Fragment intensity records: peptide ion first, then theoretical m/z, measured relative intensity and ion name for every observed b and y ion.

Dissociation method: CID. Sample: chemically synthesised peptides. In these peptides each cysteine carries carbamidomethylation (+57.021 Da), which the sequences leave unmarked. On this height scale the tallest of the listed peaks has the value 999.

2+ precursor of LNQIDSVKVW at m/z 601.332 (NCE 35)
205.097 360 y(1)
228.134 140 b(2)
304.166 340 y(2)
356.193 330 b(3)
423.740 90 y(7)^2+
432.261 480 y(3)
449.753 20 b(8)^2+
469.277 290 b(4)
487.769 140 y(8)^2+
499.287 120 b(9)^2+
531.329 100 y(4)
544.790 110 y(9)^2+
584.304 190 b(5)
618.361 220 y(5)
671.336 30 b(6)
733.388 779 y(6)
770.404 350 b(7)
846.472 400 y(7)
898.499 240 b(8)
974.531 220 y(8)
997.568 999 b(9)
1088.573 20 y(9)

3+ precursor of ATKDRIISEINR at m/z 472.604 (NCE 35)
145.085 41 y(2)^2+
173.092 82 b(2)
175.119 20 y(1)
286.661 71 b(5)^2+
289.162 31 y(2)
301.187 41 b(3)
309.664 20 y(5)^2+
343.203 112 b(6)^2+
366.206 10 y(6)^2+
399.745 224 b(7)^2+
402.246 173 y(3)
422.748 20 y(7)^2+
443.261 163 b(8)^2+
500.799 173 y(8)^2+
507.783 61 b(9)^2+
531.289 102 y(4)
558.312 540 y(9)^2+
564.325 20 b(10)^2+
572.315 20 b(5)
618.321 601 y(5)
621.346 41 b(11)^2+
622.359 999 y(10)^2+
672.883 204 y(11)^2+
685.399 61 b(6)
731.405 82 y(6)
798.483 61 b(7)
844.489 20 y(7)

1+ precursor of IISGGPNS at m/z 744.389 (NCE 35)
317.146 300 y(3)
371.229 10 b(4)
374.167 170 y(4)
428.250 60 b(5)
431.188 180 y(5)
518.221 999 y(6)
525.303 10 b(6)
631.305 60 y(7)
639.346 360 b(7)

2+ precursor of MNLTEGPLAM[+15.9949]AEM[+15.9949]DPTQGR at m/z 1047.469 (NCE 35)
359.175 30 b(3)
360.199 40 y(3)
460.222 30 b(4)
461.247 30 y(4)
510.724 10 y(9)^2+
558.299 849 y(5)
589.265 80 b(5)
646.286 40 b(6)
673.326 280 y(6)
724.829 50 y(13)^2+
743.339 30 b(7)
753.340 240 y(14)^2+
817.861 160 y(15)^2+
820.362 230 y(7)
856.423 100 b(8)
868.385 390 y(16)^2+
924.927 300 y(17)^2+
927.460 200 b(9)
949.404 290 y(8)
981.948 40 y(18)^2+
1020.441 539 y(9)
1074.496 110 b(10)
1145.533 110 b(11)
1167.477 759 y(10)
1238.514 569 y(11)
1274.576 130 b(12)
1351.598 40 y(12)
1421.611 110 b(13)
1448.651 490 y(13)
1505.672 999 y(14)
1536.638 460 b(14)
1634.715 180 y(15)
1734.738 60 b(16)
1735.763 80 y(16)
1862.797 130 b(17)
1919.818 40 b(18)

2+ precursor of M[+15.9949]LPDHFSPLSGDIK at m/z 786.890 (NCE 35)
260.197 111 y(2)
261.127 55 b(2)
358.180 14 b(3)
375.224 14 y(3)
432.245 42 y(4)
471.213 28 b(8)^2+
473.206 28 b(4)
482.261 14 y(9)^2+
519.277 125 y(5)
527.755 28 b(9)^2+
550.790 194 y(10)^2+
571.271 28 b(10)^2+
599.782 28 b(11)^2+
608.304 14 y(11)^2+
610.265 69 b(5)
632.361 55 y(6)
657.295 999 b(12)^2+
713.372 139 y(13)^2+
729.414 222 y(7)
757.334 97 b(6)
816.446 208 y(8)
844.366 111 b(7)
963.515 166 y(9)
1054.503 111 b(9)
1100.573 236 y(10)
1141.535 28 b(10)
1215.600 42 y(11)
1312.653 208 y(12)
1313.583 444 b(12)
1426.667 55 b(13)

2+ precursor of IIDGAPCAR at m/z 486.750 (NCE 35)
175.119 20 y(1)
227.175 270 b(2)
246.156 20 y(2)
342.202 90 b(3)
373.666 10 y(7)^2+
399.224 20 b(4)
430.208 50 y(8)^2+
470.261 370 b(5)
503.239 589 y(4)
574.277 40 y(5)
631.298 130 y(6)
746.325 999 y(7)
859.409 20 y(8)

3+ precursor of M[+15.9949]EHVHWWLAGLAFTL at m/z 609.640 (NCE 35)
233.150 85 y(2)
380.218 32 y(3)
418.679 32 b(6)^2+
451.255 21 y(4)
511.719 85 b(7)^2+
513.213 11 b(4)
568.261 138 b(8)^2+
603.779 21 b(9)^2+
632.290 53 b(10)^2+
650.271 53 b(5)
688.832 96 b(11)^2+
692.398 11 y(7)
724.351 255 b(12)^2+
797.885 999 b(13)^2+
836.351 11 b(6)
840.438 43 y(14)^2+
848.409 712 b(14)^2+

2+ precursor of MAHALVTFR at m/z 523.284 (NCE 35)
175.119 10 y(1)
322.187 60 y(2)
340.144 120 b(3)
411.181 110 b(4)
422.245 999 y(7)^2+
423.235 80 y(3)
457.764 80 y(8)^2+
623.333 60 b(6)
635.388 230 y(5)
706.425 280 y(6)
724.381 10 b(7)
843.484 50 y(7)
914.521 10 y(8)

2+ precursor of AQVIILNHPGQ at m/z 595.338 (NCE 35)
200.103 310 b(2)
204.098 20 y(2)
299.171 450 b(3)
301.151 220 y(3)
333.172 30 y(6)^2+
389.714 20 y(7)^2+
412.255 390 b(4)
438.210 240 y(4)
445.266 10 b(8)^2+
495.790 120 y(9)^2+
522.303 50 b(10)^2+
525.340 529 b(5)
552.253 619 y(5)
559.819 40 y(10)^2+
638.424 380 b(6)
665.337 949 y(6)
752.466 140 b(7)
778.421 999 y(7)
889.525 400 b(8)
891.505 919 y(8)
986.578 20 b(9)
990.573 579 y(9)
1043.600 100 b(10)

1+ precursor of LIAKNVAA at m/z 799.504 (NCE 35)
227.175 40 b(2)
298.213 90 b(3)
374.203 10 y(4)
426.307 80 b(4)
502.298 80 y(5)
540.350 210 b(5)
573.336 250 y(6)
639.419 999 b(6)
710.456 789 b(7)

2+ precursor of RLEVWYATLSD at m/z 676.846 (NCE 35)
221.077 80 y(2)
334.161 60 y(3)
399.235 20 b(3)
435.209 80 y(4)
459.745 20 b(7)^2+
498.303 70 b(4)
506.246 100 y(5)
510.269 90 b(8)^2+
566.811 300 b(9)^2+
610.327 999 b(10)^2+
669.309 290 y(6)
684.383 60 b(5)
847.446 150 b(6)
855.388 60 y(7)
918.483 160 b(7)
1019.531 190 b(8)
1132.615 270 b(9)

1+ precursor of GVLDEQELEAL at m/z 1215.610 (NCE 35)
514.251 20 b(5)
642.309 30 b(6)
702.367 20 y(6)
771.352 120 b(7)
884.436 210 b(8)
1013.479 569 b(9)
1059.520 20 y(9)
1084.516 999 b(10)